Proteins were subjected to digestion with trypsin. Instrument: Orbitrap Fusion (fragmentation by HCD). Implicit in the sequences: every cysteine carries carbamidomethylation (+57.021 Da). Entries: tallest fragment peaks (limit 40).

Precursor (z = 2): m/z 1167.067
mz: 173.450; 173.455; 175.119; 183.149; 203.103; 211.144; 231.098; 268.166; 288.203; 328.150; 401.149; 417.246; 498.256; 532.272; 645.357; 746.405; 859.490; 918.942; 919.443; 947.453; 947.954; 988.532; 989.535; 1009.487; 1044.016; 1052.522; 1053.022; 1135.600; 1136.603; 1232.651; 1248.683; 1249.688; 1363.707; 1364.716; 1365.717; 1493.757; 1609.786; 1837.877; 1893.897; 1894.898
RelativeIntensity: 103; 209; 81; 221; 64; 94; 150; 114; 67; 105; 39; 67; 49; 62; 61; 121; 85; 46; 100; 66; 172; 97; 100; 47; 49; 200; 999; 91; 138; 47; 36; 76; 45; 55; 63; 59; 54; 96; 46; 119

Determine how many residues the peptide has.
The peptide is 20 residues long.

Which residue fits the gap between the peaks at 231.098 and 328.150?
The spacing of 97.052 matches proline (P), whose residue mass is 97.053.

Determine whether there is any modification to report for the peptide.
Negative.

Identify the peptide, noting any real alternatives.
TEPIGPMDEDLFELTLDEIR, 99%

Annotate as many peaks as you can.
175.119: y1 | 288.203: y2 | 417.246: y3 | 532.272: y4 | 645.357: y5 | 746.405: y6 | 859.490: y7 | 988.532: y8 | 1135.600: y9 | 1248.683: y10 | 1363.707: y11 | 231.098: b2 | 328.150: b3 | 498.256: b5 | 203.103: a2 | 268.166: PIG internal | 401.149: GPMD internal | 989.535: y8 isotope | 1364.716: y11 isotope | 1365.717: y11 2nd isotope

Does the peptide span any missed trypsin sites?
No missed sites.

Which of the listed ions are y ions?
y1, y2, y3, y4, y5, y6, y7, y8, y9, y10 and y11.